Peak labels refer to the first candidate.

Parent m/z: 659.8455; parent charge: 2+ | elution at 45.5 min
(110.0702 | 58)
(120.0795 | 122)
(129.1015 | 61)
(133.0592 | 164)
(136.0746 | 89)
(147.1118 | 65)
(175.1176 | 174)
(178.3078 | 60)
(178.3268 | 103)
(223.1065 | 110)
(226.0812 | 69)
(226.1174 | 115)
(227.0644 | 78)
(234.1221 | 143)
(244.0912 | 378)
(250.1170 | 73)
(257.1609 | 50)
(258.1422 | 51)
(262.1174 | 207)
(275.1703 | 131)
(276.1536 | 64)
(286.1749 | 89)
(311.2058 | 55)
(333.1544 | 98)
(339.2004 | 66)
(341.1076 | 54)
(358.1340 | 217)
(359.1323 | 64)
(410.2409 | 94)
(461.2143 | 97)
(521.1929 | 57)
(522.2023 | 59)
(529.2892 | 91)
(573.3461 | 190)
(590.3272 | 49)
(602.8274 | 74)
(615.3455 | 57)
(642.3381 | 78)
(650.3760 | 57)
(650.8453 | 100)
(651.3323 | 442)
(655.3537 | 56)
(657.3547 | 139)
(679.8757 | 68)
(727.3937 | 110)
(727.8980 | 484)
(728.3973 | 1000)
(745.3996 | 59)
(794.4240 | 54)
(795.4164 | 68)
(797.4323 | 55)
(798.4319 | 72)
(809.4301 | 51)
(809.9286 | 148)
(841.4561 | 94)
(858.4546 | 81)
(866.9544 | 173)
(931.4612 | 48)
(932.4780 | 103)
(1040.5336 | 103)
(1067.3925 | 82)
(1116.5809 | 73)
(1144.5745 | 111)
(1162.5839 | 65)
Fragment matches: 120.0795 = immonium F, 175.1176 = y1, 234.1221 = a2, 262.1174 = b2, 333.1544 = b3, 461.2143 = b4, 529.2892 = y9++, 573.3461 = y4, 602.8274 = y10++, 650.8453 = p-H2O++, 651.3323 = p-NH3++, 727.3937 = y6-H2O, 745.3996 = y6, 841.4561 = y7-NH3, 1040.5336 = y9-NH3, 1116.5809 = a10, 1144.5745 = b10
Peptide candidates: {"NFAQLGDEIRR": "99%"}
Chemical formula: C56H91N19O18 | Monoisotopic mass: 1317.6789 Da | Matched intensity: 30% | Bond coverage: 7 of 10 | Neutral mass: 1317.676 Da | Residues whose order the peaks leave open: G6-D7, E8-R10

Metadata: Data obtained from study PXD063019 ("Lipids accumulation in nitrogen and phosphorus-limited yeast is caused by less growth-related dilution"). The study's record names Yarrowia lipolytica and Rhodotorula toruloides. Conditions of this sample: strain: IFO0880; material: cells; method: label-free data-dependent acquisition, Orbitrap Fusion Lumos. Proteins were digested with trypsin. Fragmentation technique: HCD.